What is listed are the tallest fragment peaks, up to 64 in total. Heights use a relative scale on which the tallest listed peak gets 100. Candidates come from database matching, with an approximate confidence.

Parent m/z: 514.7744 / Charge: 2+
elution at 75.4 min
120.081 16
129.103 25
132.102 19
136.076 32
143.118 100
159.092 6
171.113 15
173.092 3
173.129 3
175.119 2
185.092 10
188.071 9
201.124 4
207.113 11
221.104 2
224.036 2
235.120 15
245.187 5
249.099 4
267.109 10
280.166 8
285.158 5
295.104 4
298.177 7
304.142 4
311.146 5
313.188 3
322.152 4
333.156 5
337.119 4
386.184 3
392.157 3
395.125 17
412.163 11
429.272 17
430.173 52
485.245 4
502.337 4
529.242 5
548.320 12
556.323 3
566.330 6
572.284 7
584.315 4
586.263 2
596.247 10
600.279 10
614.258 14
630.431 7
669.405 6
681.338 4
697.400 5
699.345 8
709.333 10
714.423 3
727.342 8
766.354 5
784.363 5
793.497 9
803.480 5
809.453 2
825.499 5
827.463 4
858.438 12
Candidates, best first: {"AVYEHPSIL": "99%"}
Calculated monoisotopic mass: 1027.5338 Da
Precursor error: +0.4 ppm
Explained intensity: 54%
Cleavages seen: 5 of 8
Observed mass: 1027.534 Da
Ion assignments: 143.118 is a2, 430.173 is int(YEH), 136.076 is immonium Y, 132.102 is y1, 429.272 is y4, 171.113 is b2, 858.438 is y7, 548.320 is y5-H2O, 412.163 is int(YEH-H2O), 600.279 is b5, 280.166 is int(PSI-H2O), 572.284 is a5, 298.177 is int(PSI), 566.330 is y5, 245.187 is y2, 784.363 is b7, 529.242 is int(VYEH), 766.354 is b7-H2O, 304.142 is int(HPS-H2O), 322.152 is int(HPS)

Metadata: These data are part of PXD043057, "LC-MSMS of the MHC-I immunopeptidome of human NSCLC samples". The biological source of the sample is Homo sapiens. Conditions of this sample: material: lung tumor tissue; clinical group: non-small cell lung carcinoma; extract: MHC class I immunoprecipitation (W6/32), eluted peptides. Undigested sample; no protease applied. These spectra were measured on orbitrap.